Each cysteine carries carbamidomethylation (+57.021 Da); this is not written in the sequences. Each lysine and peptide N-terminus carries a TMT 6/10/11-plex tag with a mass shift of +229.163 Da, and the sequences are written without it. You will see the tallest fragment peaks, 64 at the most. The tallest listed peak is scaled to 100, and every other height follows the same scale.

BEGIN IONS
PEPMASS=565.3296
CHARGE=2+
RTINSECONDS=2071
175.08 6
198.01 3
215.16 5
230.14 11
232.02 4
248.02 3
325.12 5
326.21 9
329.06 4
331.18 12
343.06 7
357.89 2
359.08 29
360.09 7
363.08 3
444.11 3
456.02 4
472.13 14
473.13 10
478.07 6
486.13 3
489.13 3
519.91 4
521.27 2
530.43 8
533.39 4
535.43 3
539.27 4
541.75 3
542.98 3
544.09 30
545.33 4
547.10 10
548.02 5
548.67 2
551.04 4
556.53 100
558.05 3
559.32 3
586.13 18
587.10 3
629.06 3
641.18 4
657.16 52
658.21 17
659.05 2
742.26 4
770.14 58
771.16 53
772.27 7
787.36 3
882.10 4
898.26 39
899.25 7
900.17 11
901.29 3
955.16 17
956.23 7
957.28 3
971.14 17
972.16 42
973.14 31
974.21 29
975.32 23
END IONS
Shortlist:
- ELNALQGR: 0.99
Chemical formula: C45[13C]4H85N14[15N]O15; Precursor error: -0.7 ppm; Bonds covered: 7 of 7; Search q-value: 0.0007; Neutral mass: 1128.645 Da; Order taken from the database: none
Annotated peaks:
y1 175.08
y2 232.02
y5 544.09
b1 359.08
b2 472.13
b3 586.13
b4 657.16
b5 770.14
b6 898.26
b7 955.16
y3-NH3 343.06
y4-NH3 456.02
y6-NH3 641.18
a1 331.18
a2 444.11
a3 558.05
precursor-H2O++ 556.53
b3 M+1 587.10
b6 M+1 899.25
b7 M+1 956.23

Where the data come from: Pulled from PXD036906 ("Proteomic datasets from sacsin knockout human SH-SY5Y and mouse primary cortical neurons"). Sample source (organism): Mus musculus. enzyme=trypsin. Fragmentation was carried out by CID. Fragment m/z values are accurate only to about 0.5.